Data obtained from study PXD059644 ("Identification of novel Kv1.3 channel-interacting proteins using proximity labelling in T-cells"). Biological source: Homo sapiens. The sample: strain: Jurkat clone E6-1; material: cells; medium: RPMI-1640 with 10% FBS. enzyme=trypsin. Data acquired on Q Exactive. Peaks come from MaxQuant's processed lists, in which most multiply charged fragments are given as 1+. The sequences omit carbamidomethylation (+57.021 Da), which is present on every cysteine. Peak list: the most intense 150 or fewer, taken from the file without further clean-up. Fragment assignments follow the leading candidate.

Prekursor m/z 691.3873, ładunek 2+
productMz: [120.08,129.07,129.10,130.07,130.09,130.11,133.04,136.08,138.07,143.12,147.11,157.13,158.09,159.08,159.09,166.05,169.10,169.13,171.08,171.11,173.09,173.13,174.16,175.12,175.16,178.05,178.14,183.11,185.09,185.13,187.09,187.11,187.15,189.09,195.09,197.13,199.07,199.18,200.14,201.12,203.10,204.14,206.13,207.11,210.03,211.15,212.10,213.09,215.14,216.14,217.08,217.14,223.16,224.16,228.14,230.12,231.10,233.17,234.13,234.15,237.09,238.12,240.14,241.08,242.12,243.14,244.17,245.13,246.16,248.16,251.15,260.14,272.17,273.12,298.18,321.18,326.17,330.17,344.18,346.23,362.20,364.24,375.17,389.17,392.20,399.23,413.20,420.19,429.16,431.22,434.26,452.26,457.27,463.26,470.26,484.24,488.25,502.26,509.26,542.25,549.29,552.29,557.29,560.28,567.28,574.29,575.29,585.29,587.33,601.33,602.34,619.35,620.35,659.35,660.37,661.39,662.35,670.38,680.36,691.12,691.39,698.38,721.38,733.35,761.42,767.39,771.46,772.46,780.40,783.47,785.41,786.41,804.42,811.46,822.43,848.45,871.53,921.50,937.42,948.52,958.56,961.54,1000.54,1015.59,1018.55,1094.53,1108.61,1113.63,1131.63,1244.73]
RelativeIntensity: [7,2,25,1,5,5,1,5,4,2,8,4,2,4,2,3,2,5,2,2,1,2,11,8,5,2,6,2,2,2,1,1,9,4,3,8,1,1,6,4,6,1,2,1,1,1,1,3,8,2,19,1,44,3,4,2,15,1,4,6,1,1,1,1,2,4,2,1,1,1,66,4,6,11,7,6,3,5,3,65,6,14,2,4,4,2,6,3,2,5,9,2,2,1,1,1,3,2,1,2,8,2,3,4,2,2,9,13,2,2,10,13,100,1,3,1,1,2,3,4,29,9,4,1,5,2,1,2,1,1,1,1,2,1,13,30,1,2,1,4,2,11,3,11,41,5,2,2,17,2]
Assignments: 147.11 (y1 +K), 234.15 (y2 +S), 321.18 (y3 +S), 434.26 (y4 +L), 549.29 (y5 +D), 721.38 (y7 +TA), 822.43 (y8 +T), 921.50 (y9 +V), 1018.55 (y10 +P), 1131.63 (y11 +L), 1244.73 (y12 +L), 251.15 (b2 +HL), 364.24 (b3 +L), 948.52 (b9), 129.10 (y1-H2O), 130.09 (y1-NH3), 216.14 (y2-H2O), 804.42 (y8-H2O), 1000.54 (y10-H2O), 1113.63 (y11-H2O), 346.23 (b3-H2O), 223.16 (a2), 691.39 (precursor^2+), 389.17 (internal-TTAD), 399.23 (internal-PVTT), 470.26 (internal-PVTTA), 585.29 (internal-PVTTAD), 130.11 (y1-H2O isotope), 224.16 (a2 isotope)
Candidate: HLLPVTTADLSSK
Probability: 0.99
Modified residues: none
Chemical formula: C61H104N16O20
Calculated monoisotopic mass: 1380.7613 Da
Share of listed intensity explained: 42%
Bond coverage: 11 of 12
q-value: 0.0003
Order not fixed by the main ion series: T7-A8